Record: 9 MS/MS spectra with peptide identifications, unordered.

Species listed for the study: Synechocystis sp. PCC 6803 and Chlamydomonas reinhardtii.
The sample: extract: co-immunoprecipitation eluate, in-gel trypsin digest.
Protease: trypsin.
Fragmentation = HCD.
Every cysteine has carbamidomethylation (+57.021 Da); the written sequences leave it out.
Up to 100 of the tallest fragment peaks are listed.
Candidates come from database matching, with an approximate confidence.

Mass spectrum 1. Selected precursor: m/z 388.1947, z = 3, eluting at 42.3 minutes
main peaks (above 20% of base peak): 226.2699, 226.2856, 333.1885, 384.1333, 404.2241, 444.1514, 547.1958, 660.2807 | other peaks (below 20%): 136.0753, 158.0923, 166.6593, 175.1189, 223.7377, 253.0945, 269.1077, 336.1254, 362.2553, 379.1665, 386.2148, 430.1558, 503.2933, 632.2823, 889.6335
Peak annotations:
- 136.0753: immonium Y
- 158.0923: y1-NH3
- 175.1189: y1
- 253.0945: internal HD
- 269.1077: b2
- 333.1885: y3
- 384.1333: b3
- 386.2148: y4-H2O
- 404.2241: y4
- 503.2933: y5
- 547.1958: b4
- 632.2823: a5
- 660.2807: b5
Peptide: MHDYLVATGR (prob. 99%)
Modifications: none | Molecular formula: C50H79N15O15S | Backbone bonds with an ion: 7 of 9 | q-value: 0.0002

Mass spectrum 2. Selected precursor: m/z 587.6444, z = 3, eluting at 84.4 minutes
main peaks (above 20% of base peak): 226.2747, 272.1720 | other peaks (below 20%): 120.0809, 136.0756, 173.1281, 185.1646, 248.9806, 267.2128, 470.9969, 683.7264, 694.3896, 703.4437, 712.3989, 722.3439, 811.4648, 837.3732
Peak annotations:
- 136.0756: immonium Y
- 185.1646: a2
- 272.1720: y2
- 694.3896: b8-H2O
- 712.3989: b8
- 722.3439: y6
- 811.4648: b9
- 837.3732: y7
Peptide: VLGLGGSQVIDYTADPR (prob. 90%)
Modifications: none | Molecular formula: C77H125N21O26 | Backbone bonds with an ion: 5 of 16 | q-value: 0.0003

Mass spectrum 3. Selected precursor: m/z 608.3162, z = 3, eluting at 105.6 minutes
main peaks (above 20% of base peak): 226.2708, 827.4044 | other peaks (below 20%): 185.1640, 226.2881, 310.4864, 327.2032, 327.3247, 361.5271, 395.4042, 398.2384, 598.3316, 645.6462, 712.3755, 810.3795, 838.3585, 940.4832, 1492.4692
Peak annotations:
- 185.1640: a2
- 327.2032: b3
- 398.2384: b4
- 598.3316: y4
- 712.3755: y5
- 810.3795: y6-NH3
- 827.4044: y6
- 940.4832: y7
Peptide: LVNAIDQEIDNYFIR (prob. 90%)
Modifications: none | Molecular formula: C82H127N21O26 | Backbone bonds with an ion: 6 of 14 | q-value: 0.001

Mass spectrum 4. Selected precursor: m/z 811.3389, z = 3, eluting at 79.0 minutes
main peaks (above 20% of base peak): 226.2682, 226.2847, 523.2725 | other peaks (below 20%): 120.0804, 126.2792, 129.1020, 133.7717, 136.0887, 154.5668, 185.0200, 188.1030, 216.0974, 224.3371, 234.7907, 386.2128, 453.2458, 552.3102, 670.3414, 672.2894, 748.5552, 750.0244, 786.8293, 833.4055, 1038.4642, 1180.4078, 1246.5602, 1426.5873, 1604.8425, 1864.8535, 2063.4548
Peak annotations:
- 120.0804: immonium F
- 188.1030: a2
- 216.0974: b2
- 386.2128: y4
- 523.2725: y5
- 670.3414: y6
- 786.8293: y14 2+
- 833.4055: y7
- 1246.5602: y12-CH4SO
Peptide: NTNDGINMFDGTDGM[+15.9949]YFHGGPR (prob. 85%) / none of these (prob. 15%)
Modifications: oxidation on M15 | Molecular formula: C102H146N30O36S2 | Backbone bonds with an ion: 6 of 21 | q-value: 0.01

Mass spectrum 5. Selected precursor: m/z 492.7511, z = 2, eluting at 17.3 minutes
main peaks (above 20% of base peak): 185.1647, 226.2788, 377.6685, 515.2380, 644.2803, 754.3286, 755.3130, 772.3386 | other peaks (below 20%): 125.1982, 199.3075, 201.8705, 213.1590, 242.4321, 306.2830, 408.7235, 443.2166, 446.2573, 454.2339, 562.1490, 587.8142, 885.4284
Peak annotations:
- 185.1647: a2
- 213.1590: b2
- 377.6685: y6-H2O 2+
- 443.2166: y7 2+
- 515.2380: y4
- 644.2803: y5
- 754.3286: y6-H2O
- 755.3130: y6-NH3
- 772.3386: y6
- 885.4284: y7
Peptide: VIQEHCAK (prob. 99%)
Modifications: only the fixed ones | Molecular formula: C41H69N13O13S | Backbone bonds with an ion: 4 of 7 | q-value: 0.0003

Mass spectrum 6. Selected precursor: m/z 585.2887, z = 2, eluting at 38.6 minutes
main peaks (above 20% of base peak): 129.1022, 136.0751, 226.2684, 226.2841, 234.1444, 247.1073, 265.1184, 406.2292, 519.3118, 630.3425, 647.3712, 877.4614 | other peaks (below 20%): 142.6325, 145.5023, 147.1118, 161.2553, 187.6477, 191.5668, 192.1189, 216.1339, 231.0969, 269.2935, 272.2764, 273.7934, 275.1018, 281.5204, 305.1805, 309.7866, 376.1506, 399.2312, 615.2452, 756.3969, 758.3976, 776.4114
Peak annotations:
- 129.1022: y1-H2O
- 136.0751: immonium Y
- 147.1118: y1
- 216.1339: y2-H2O
- 231.0969: internal TE
- 234.1444: y2
- 265.1184: a2
- 275.1018: b2-H2O
- 305.1805: y3
- 376.1506: b3-H2O
- 406.2292: y4
- 519.3118: y5
- 630.3425: y6-NH3
- 647.3712: y6
- 758.3976: y7-H2O
- 776.4114: y7
- 877.4614: y8
Peptide: EYTEQLTASK (prob. 99%)
Modifications: none | Molecular formula: C50H80N12O20 | Backbone bonds with an ion: 8 of 9 | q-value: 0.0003

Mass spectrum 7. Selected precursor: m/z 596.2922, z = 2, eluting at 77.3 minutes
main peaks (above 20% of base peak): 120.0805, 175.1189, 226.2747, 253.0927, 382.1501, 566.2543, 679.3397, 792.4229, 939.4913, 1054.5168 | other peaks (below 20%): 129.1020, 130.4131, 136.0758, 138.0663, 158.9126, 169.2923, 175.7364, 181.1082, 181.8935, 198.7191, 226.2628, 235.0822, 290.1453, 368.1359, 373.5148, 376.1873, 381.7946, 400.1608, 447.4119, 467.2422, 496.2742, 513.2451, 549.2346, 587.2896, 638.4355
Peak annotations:
- 120.0805: immonium F
- 175.1189: y1
- 235.0822: b2-H2O
- 253.0927: b2
- 290.1453: y2
- 376.1873: internal DFL
- 382.1501: b3-H2O
- 400.1608: b3
- 513.2451: b4
- 549.2346: y4-NH3
- 566.2543: y4
- 587.2896: precursor-H2O 2+
- 679.3397: y5
- 792.4229: y6
- 939.4913: y7
- 1054.5168: y8
Peptide: HDFLIFEDR (prob. 99%)
Modifications: none | Molecular formula: C55H78N14O16 | Backbone bonds with an ion: 7 of 8 | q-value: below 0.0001

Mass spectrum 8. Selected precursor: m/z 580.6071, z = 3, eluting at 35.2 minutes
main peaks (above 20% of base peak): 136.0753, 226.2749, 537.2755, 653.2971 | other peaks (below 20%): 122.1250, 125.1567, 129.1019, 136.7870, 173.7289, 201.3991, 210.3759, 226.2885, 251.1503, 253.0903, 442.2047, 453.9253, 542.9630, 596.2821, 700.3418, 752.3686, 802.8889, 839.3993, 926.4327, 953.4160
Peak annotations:
- 136.0753: immonium Y
- 251.1503: b2
- 442.2047: b8-H2O 2+
- 537.2755: b5
- 596.2821: y5
- 653.2971: y6
- 700.3418: b6
- 752.3686: y7
- 839.3993: y8
- 926.4327: y9
Peptide: HLSQAYNSSVGGYNSR (prob. 99%)
Modifications: none | Molecular formula: C73H110N24O26 | Backbone bonds with an ion: 8 of 15 | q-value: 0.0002

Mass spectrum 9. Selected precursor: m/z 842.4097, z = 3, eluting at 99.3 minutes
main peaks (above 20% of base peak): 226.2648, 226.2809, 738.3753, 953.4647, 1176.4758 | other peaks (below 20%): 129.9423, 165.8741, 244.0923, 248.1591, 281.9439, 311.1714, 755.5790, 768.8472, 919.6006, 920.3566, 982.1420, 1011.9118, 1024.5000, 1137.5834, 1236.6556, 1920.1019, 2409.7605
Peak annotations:
- 244.0923: b2
- 248.1591: y2
- 738.3753: y6
- 920.3566: b8
- 953.4647: y8
- 1024.5000: y9
- 1137.5834: y10
- 1176.4758: b10
- 1236.6556: y11
Peptide: ENIDGDEFQQIVLASQAQQYTK (prob. 90%)
Modifications: none | Molecular formula: C109H169N29O40 | Backbone bonds with an ion: 9 of 21 | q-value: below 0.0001